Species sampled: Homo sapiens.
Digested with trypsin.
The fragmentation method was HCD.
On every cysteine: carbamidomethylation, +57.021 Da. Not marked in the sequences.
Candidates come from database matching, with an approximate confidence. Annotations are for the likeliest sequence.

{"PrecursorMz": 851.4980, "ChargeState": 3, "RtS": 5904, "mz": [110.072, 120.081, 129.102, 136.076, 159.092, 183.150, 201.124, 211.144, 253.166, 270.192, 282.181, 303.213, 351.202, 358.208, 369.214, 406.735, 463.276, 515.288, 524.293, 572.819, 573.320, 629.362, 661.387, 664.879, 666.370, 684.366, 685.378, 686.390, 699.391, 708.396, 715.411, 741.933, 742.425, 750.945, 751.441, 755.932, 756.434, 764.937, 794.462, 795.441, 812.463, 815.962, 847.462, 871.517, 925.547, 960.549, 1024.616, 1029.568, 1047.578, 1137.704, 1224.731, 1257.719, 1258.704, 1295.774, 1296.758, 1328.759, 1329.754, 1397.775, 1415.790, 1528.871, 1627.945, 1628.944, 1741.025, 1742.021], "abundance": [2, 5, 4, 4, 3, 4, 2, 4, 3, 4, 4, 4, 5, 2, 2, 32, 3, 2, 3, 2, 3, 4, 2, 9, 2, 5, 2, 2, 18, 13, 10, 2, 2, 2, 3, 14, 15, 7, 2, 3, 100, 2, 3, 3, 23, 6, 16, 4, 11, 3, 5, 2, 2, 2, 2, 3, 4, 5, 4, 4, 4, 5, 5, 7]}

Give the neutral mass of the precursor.
It comes to 2551.472 Da, via (m/z − 1.00728) × 3.

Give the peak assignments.
y7 at 812.463 | y7²⁺ at 406.735 | y8 at 925.547 | b12-H2O²⁺ at 699.391 | y9 at 1024.616 | b13-H2O²⁺+i at 756.434 | b13-H2O²⁺ at 755.932 | b12²⁺ at 708.396 | b8 at 1047.578 | y6 at 715.411 | b11²⁺ at 664.879 | b13²⁺ at 764.937 | b15+i at 1742.021 | b7 at 960.549 | b15 at 1741.025 | b14+i at 1628.944 | b12-H2O at 1397.775 | imm(F) at 120.081 | y11 at 1224.731 | b12 at 1415.790 | b2 at 270.192 | internal PL at 211.144 | y1-H2O at 129.102 | b8-H2O at 1029.568 | b14 at 1627.945 | internal PLA at 282.181 | b13 at 1528.871 | b10²⁺ at 629.362 | b11+i at 1329.754 | internal PL-CO at 183.150 | y2 at 303.213 | y8²⁺ at 463.276 | b11 at 1328.759 | imm(W) at 159.092 | b8²⁺ at 524.293 | y7-NH3 at 795.441 | b6 at 847.462 | b2-NH3 at 253.166 | b9²⁺+i at 573.320 | y10 at 1137.704 | b10 at 1257.719 | internal SPLA at 369.214 | b5 at 661.387 | y12 at 1295.774 | y6²⁺ at 358.208 | b9²⁺ at 572.819 | internal LS at 201.124 | b8-H2O²⁺ at 515.288

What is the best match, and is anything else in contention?
LRPFFWLSPLASLVIPPVTDRK
Chance of being right: 0.99

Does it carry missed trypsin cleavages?
The number of missed sites is 1: after R21.

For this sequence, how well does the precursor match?
Error +1.7 ppm vs. calculated m/z 851.4966.